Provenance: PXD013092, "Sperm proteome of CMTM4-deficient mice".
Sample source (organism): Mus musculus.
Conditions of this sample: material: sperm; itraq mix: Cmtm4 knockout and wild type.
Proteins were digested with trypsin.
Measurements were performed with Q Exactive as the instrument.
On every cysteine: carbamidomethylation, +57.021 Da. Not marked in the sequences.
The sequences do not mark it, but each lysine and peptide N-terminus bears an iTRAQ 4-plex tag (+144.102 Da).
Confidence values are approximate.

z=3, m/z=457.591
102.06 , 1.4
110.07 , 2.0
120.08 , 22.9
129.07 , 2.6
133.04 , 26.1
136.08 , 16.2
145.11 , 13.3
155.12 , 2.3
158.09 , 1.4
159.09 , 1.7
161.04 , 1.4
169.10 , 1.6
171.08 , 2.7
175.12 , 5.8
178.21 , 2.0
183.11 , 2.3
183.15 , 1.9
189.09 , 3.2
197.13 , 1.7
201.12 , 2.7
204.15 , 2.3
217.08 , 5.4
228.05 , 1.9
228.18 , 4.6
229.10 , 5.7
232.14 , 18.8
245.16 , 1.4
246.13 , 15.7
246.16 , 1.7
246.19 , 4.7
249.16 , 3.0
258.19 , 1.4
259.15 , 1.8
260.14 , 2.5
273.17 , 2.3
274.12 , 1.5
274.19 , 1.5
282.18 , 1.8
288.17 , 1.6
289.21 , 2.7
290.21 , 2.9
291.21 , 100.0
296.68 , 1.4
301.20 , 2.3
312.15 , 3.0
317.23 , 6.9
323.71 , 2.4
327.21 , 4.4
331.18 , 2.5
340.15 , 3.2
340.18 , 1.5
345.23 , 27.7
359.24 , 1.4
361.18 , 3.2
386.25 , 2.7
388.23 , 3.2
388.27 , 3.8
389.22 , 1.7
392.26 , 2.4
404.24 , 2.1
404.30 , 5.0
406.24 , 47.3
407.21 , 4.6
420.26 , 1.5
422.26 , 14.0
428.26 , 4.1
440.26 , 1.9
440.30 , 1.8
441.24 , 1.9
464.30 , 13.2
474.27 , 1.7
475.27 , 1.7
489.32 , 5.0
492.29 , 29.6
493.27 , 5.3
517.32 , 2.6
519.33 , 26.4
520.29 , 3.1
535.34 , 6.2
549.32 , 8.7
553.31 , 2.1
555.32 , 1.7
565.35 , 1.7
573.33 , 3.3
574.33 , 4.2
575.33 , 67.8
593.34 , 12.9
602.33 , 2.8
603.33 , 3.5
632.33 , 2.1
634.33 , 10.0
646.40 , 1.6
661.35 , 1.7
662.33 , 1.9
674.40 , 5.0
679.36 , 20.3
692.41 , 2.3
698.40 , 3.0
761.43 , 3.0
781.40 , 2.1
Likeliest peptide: SIFTVCLDK
Confidence: very high
Modifications: only the fixed ones
Formula: C56[13C]6H103N13[15N]2O17S
Observed mass: 1369.751 Da
Residues whose order the peaks leave open: none
What each peak is: 120.08 [immonium F], 133.04 [immonium C(cam)], 145.11 [intact tag], 183.11 [int TV-H2O], 201.12 [int TV], 204.15 [a1], 232.14 [b1], 246.13 [int CL-CO], 274.12 [int CL], 274.19 [y1-NH3], 291.21 [y1], 317.23 [a2], 327.21 [b2-H2O], 331.18 [y4-H2O++], 340.18 [y4++], 345.23 [b2], 388.23 [y2-H2O], 389.22 [y2-NH3], 406.24 [y2], 464.30 [a3], 492.29 [b3], 519.33 [y3], 565.35 [a4], 575.33 [b4-H2O], 593.34 [b4], 661.35 [y4-H2O], 662.33 [y4-NH3], 674.40 [b5-H2O], 679.36 [y4], 692.41 [b5]